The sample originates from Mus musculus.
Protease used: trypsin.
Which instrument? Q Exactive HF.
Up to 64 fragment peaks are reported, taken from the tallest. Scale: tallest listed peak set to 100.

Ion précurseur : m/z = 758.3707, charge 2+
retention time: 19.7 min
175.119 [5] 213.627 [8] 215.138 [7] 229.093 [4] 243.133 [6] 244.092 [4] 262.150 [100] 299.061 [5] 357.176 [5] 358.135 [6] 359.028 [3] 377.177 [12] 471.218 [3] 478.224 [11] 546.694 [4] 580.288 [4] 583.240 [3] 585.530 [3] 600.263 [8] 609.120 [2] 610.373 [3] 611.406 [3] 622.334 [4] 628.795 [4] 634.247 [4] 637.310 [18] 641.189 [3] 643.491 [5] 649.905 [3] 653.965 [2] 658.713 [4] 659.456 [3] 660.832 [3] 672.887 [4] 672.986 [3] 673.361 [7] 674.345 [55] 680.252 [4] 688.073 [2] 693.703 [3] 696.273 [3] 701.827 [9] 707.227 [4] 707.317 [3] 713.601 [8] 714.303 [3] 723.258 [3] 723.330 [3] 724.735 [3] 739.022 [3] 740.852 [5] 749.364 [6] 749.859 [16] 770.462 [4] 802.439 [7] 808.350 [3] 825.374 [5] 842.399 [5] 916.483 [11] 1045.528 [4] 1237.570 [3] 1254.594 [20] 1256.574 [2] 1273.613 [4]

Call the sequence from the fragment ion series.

The precursor m/z of 758.3707 at charge 2+ translates to a neutral mass of 1514.727 Da.

Stepping through the y ions from the C-terminus, beginning from water plus a proton (19.018):
y1 175.119: +156.101 = R
y2 262.150: +87.031 = S
y3 377.177: +115.027 = a gap consistent with D
y4 478.224: +101.047 = T
y6 674.345: +196.121 = tentatively P + V, order unknown
y7 802.439: +128.094 = K
y8 916.483: +114.044 = N
y9 1045.528: +129.045 = E
y11 1273.613: +228.085 = tentatively M + P, or N + N, order unknown
Taking the last y ion from MH+ leaves 242.12 = tentatively E + L/I, or K + N, or N + Q, order unknown

The b series goes from the N-terminus, and its starting value is a proton (1.007):
b2 243.133: +242.126 = tentatively E + L/I, or K + N, order unknown
b3 357.176: +114.043 = N
b4 471.218: +114.042 = N
b5 600.263: +129.045 = E
b6 714.303: +114.040 = N
b7 842.399: +128.096 = K
b ion 1254.594: +412.195 = a gap of unknown composition
Difference between MH+ less water and the last b ion: 243.13 = tentatively D + K, or R + S, order unknown

From these steps alone: {242.126}NNENK{196.121}T{115.027}SR.

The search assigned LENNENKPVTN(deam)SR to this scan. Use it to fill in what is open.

Gap 242.126 -> LE (242.127)
Gap 196.121 -> PV (196.121)
Gap 115.027 -> N(deam) (115.027)
Whole peptide: calculated 1514.732 Da, measured 1514.727.

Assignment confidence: 99%
Matched peaks: 175.119 [y(1)], 215.138 [a(2)], 229.093 [internal NN], 243.133 [b(2)], 244.092 [internal EN], 262.150 [y(2)], 357.176 [b(3)], 358.135 [internal ENN], 377.177 [y(3)], 471.218 [b(4)], 478.224 [y(4)], 580.288 [y(10)++], 583.240 [b(5)-NH3], 600.263 [b(5)], 628.795 [y(11)-NH3++], 637.310 [y(11)++], 674.345 [y(6)], 701.827 [y(12)++], 714.303 [b(6)], 749.364 [p-H2O++], 749.859 [p-NH3++], 802.439 [y(7)], 825.374 [b(7)-NH3], 842.399 [b(7)], 916.483 [y(8)], 1045.528 [y(9)], 1237.570 [b(11)-NH3], 1254.594 [b(11)], 1256.574 [y(11)-NH3], 1273.613 [y(11)]